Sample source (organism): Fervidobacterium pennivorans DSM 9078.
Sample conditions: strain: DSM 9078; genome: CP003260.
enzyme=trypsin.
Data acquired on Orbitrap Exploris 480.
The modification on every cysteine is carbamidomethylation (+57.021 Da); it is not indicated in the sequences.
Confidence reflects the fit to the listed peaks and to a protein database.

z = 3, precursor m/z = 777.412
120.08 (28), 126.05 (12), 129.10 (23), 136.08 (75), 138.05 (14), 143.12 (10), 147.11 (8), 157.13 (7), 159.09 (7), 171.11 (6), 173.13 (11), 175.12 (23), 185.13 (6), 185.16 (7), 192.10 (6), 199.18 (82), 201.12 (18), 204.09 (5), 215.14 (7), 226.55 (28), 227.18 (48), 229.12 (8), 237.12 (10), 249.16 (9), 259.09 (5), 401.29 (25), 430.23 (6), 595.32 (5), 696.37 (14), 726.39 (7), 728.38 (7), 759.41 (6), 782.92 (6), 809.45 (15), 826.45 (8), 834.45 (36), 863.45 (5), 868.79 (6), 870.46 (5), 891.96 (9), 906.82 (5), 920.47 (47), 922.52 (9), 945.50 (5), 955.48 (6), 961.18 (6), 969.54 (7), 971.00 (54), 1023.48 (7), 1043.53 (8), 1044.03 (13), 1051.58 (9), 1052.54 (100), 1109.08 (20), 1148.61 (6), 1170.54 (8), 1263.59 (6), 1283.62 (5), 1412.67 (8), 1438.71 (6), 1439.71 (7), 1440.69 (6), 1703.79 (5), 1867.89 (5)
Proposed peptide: ILYTGDIVMNRVEFYDIIR
Probability correct: 0.99
Theoretical neutral mass: 2329.2140 Da; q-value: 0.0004; Protein: Metallo-beta-lactamase domain-containing protein 1 (Ferpe_0464, H9UAR0); Residues: 157-175; Species: Fervidobacterium pennivorans; Neutral mass: 2329.214 Da; Order not shown by the fragments: I7-V8, M9-V12, F14-D16
What each peak is: 120.08 = immonium F, 136.08 = immonium Y, 175.12 = y(1), 199.18 = a(2), 201.12 = int(DI-CO), 227.18 = b(2), 229.12 = int(DI), 401.29 = y(3), 728.38 = y(11)²⁺, 826.45 = y(6), 834.45 = y(13)²⁺, 891.96 = y(14)²⁺, 920.47 = y(15)²⁺, 955.48 = y(7), 971.00 = y(16)²⁺, 1043.53 = y(17)-H2O²⁺, 1044.03 = y(17)-H2O²⁺+i, 1052.54 = y(17)²⁺, 1109.08 = y(18)²⁺, 1438.71 = y(11)-NH3, 1439.71 = y(11)-NH3+i